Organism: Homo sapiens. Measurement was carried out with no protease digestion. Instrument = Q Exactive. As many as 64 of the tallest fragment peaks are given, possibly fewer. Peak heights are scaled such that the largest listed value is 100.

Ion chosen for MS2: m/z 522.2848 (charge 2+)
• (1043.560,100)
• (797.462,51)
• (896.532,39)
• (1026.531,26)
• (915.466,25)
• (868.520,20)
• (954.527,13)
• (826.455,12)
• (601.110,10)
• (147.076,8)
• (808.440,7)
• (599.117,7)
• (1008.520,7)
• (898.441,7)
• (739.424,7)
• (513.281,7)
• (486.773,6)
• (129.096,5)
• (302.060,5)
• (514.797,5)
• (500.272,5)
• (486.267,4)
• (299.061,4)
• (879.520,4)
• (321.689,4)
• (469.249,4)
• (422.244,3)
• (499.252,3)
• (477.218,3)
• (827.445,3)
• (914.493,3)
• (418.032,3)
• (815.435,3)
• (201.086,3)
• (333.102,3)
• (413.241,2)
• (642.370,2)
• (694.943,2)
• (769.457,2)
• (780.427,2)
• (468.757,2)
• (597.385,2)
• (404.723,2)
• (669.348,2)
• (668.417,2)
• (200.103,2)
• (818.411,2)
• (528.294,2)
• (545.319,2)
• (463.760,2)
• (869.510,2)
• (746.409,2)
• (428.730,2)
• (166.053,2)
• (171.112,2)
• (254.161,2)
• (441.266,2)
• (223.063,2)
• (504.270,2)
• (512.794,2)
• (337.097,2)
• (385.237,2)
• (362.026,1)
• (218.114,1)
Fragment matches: 218.114 -> y2 | 499.252 -> y5 | 818.411 -> y7 | 915.466 -> y8 | 545.319 -> b4 | 642.370 -> b5 | 321.689 -> b5^2 | 739.424 -> b6 | 826.455 -> b7 | 200.103 -> y2-H2O | 201.086 -> y2-NH3 | 898.441 -> y8-NH3 | 528.294 -> b4-NH3 | 808.440 -> b7-H2O | 404.723 -> b7-H2O^2 | 468.757 -> b8-H2O^2 | 469.249 -> b8-NH3^2 | 513.281 -> prec-H2O^2 | 1043.560 -> prec
Hits:
#1 KPRYPPSQA: 99%
Calculated mass: 1042.5560 Da; Matched intensity: 41%; Backbone bonds with an ion: 6 of 8; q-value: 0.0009; Precursor neutral mass: 1042.555 Da